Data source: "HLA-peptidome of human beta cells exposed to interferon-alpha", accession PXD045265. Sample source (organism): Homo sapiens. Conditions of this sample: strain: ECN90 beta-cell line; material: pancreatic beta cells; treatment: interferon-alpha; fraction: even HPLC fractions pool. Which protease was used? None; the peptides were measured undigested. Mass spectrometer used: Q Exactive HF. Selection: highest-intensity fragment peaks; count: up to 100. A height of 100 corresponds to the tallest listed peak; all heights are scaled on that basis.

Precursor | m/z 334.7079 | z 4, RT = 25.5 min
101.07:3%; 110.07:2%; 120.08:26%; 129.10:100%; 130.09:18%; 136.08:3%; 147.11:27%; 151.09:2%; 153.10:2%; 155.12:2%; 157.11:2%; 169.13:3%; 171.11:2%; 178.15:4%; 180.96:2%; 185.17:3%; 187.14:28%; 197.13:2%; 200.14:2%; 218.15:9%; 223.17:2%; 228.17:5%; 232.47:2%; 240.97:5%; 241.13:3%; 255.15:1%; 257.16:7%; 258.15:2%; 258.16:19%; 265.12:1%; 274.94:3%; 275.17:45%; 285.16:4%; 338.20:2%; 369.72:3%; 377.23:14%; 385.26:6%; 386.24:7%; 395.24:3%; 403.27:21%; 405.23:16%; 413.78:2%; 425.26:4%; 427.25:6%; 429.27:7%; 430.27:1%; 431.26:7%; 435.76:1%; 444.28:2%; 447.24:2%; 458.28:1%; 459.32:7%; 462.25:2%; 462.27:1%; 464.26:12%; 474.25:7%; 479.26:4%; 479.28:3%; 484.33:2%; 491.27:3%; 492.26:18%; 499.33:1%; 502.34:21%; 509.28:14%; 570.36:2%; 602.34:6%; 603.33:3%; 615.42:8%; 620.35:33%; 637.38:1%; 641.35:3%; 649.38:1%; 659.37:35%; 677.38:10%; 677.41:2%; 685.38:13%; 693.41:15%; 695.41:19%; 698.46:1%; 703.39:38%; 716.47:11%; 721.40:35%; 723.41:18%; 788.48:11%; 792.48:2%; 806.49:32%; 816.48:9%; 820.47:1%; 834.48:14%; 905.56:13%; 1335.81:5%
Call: RTFSKTIVKGAK
Assignment confidence: firm
Modified residues: none
Mass error: -0.7 ppm
Cleavages seen: 10 of 11
Source protein: Myotubularin-related protein 13 (SBF2, Q86WG5)
Neutral mass: 1334.802 Da
Order taken from the database: R1-T2
Annotated peaks: {"120.08": "imm(F)", "129.10": "y_1-H2O", "130.09": "y_1-NH3", "147.11": "y_1", "200.14": "y_2-H2O", "218.15": "y_2", "228.17": "internal-VK", "241.13": "b_2-NH3", "257.16": "y_3-H2O", "258.15": "y_3-NH3", "258.16": "b_2", "275.17": "y_3", "377.23": "a_3", "385.26": "y_4-H2O", "386.24": "y_4-NH3", "403.27": "y_4", "405.23": "b_3", "413.78": "y_8-H2O²⁺", "430.27": "internal-SKTI", "458.28": "b_8-H2O²⁺", "464.26": "a_4", "474.25": "b_4-H2O", "492.26": "b_4", "502.34": "y_5", "602.34": "b_5-H2O", "603.33": "b_5-NH3", "615.42": "y_6", "620.35": "b_5", "693.41": "a_6", "698.46": "y_7-H2O", "703.39": "b_6-H2O", "716.47": "y_7", "721.40": "b_6", "806.49": "a_7", "816.48": "b_7-H2O", "834.48": "b_7", "1335.81": "p"}